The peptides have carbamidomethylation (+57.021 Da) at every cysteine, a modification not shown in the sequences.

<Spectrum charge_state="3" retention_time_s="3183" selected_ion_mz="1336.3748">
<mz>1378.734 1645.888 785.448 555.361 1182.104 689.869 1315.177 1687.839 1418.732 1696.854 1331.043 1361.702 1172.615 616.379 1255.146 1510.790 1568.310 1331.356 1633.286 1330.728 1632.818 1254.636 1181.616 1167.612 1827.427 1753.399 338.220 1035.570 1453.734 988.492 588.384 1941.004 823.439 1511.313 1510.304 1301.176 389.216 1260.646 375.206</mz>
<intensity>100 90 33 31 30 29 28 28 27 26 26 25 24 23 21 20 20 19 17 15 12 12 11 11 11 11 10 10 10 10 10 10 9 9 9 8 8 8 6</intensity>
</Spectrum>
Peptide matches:
1. KVQFIQEDLAIVDTTHEVTGHPGLPPGVQDTEPGLLR | probable
Modified residues: none | Theoretical neutral mass: 4006.0800 Da | Bond coverage: 12 of 36 | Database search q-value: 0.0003 | Protein: DUF4440 domain-containing protein (MXAN_4269, Q1D4H9) | Position in protein: 99-135 | Taxon: Myxococcus xanthus | Precursor neutral mass: 4006.103 Da
Explained peaks: 555.361 [y5] | 785.448 [y7] | 1378.734 [y13] | 689.869 [y13^2] | 1645.888 [y16] | 823.439 [y16^2] | 1941.004 [y19] | 1254.636 [y24^2] | 1361.702 [y26^2] | 1453.734 [y28^2] | 1510.304 [y29^2] | 1260.646 [y35^3] | 616.379 [b5] | 988.492 [b8] | 1172.615 [b10] | 1181.616 [b21^2] | 1315.177 [b24^2] | 1167.612 [y11-17] | 1687.839 [y32-17^2] | 338.220 [b3-18] | 588.384 [a5] | 389.216 [int QFI] | 1255.146 [y24^2 iso1]

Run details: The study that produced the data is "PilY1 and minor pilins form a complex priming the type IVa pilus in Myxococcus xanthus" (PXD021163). The sample is from Myxococcus xanthus DK 1622. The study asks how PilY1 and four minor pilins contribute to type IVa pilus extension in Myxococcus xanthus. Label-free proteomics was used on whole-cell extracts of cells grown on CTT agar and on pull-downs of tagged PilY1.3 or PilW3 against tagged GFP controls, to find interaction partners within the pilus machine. Experimental condition: strain: DK1622 derivative. Proteins were proteolysed with trypsin. Mass spectrometer used: Q Exactive.